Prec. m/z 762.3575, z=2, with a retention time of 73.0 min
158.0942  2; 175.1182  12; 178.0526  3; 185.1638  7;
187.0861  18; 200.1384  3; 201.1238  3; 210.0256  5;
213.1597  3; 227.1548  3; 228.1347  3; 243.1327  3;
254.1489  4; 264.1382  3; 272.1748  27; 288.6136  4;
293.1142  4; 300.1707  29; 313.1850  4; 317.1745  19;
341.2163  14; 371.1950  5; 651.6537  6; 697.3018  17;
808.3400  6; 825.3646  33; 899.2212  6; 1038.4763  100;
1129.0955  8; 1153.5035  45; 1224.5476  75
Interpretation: LWADGGVQNC(cam)FTR
P(correct): 99%
Next best: none in contention
Intensity explained: 74%
Backbone bonds with an ion: 6 of 12
Order taken from the database: L1-W2, G5-V7, N9-T12
Ions assigned:
1038.4763	y9
1224.5476	y11
1153.5035	y10
825.3646	y6
300.1707	b2
272.1748	a2
697.3018	y5
175.1182	y1
808.3400	y6-NH3
228.1347	internal VQ
200.1384	internal VQ-CO
158.0942	y1-NH3

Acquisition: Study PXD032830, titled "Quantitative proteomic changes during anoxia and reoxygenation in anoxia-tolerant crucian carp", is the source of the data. Conditions of this sample: organism: Carassius carassius. Protein digestion was performed with trypsin. Instrument: Q Exactive.